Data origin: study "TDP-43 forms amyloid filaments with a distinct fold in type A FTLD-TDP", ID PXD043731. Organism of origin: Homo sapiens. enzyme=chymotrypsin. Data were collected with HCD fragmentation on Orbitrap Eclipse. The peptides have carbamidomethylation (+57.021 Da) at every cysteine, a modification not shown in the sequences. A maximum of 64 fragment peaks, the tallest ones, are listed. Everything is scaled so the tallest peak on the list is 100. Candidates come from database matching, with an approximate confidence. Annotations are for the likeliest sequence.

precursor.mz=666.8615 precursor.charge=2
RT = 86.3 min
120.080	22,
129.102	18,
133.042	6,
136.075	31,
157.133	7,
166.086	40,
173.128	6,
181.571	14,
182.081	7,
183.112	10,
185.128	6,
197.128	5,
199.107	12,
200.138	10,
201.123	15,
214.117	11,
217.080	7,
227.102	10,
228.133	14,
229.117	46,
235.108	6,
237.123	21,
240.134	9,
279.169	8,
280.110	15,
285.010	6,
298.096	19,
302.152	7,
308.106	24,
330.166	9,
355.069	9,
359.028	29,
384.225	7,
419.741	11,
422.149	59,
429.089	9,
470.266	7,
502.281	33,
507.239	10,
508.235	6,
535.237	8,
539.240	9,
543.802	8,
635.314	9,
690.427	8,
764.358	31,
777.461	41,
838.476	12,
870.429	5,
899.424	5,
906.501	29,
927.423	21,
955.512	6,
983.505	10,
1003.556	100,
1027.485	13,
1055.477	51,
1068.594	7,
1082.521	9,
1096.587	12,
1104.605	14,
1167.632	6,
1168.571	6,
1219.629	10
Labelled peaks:
  166.086 y1 +F
  237.123 y2 +A
  690.427 y6
  777.461 y7 +S
  906.501 y8 +E
  1003.556 y9 +P
  502.281 y9^2+
  1104.605 y10 +T
  1219.629 y11 +D
  229.117 b2 +LD
  330.166 b3 +T
  870.429 b8
  983.505 b9 +I
  1096.587 b10 +I
  1167.632 b11 +A
  543.802 y10-H2O^2+
  201.123 a2
  955.512 a9
  1068.594 a10
  157.133 int. IA-CO
  185.128 int. IA
  199.107 int. TP
  217.080 int. DT
  227.102 int. PE
  120.080 imm(F)
Interpretation: LDTPESARIIAF
How sure: very strong, 99%
Protein: Protein transport protein Sec24A (SEC24A, O95486)
Location: 1027-1038
Species: Homo sapiens
Precursor neutral mass: 1331.708 Da
Specificity: one end was not made by the enzyme